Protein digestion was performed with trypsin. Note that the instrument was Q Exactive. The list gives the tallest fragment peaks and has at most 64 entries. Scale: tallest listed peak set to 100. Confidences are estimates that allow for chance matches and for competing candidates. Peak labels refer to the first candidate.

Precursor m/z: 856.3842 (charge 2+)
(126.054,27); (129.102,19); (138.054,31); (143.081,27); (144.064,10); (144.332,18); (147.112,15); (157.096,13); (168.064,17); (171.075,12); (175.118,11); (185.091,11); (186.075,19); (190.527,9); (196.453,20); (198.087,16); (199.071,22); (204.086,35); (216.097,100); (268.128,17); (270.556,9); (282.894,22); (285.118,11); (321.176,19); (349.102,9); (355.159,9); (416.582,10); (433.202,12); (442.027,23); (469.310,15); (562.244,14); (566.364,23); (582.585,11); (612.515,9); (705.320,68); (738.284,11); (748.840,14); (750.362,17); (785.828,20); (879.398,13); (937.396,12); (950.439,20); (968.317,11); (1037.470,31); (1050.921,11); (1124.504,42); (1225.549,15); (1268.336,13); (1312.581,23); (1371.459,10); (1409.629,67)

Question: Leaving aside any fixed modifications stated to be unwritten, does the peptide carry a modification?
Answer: None to report.

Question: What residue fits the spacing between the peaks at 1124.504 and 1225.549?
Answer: gap=101.045; residue=threonine (T); residue mass=101.048

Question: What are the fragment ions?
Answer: {"y1 +K": 147.11, "y3 +SS": 321.18, "y7": 750.36, "y8 +E": 879.40, "y9 +A": 950.44, "y10 +S": 1037.47, "y11 +S": 1124.50, "y12 +T": 1225.55, "y13 +S": 1312.58, "y14 +P": 1409.63, "y14^2": 705.32, "y15^2 +S": 748.84, "b2 +NT": 216.10, "y1-18": 129.10, "b2-18": 198.09, "b2-17": 199.07, "b3-18": 285.12, "internal SP-28": 157.10, "internal SP": 185.09}

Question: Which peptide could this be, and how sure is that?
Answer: {"NTSPSTSSAENSDLSSK": "99%"}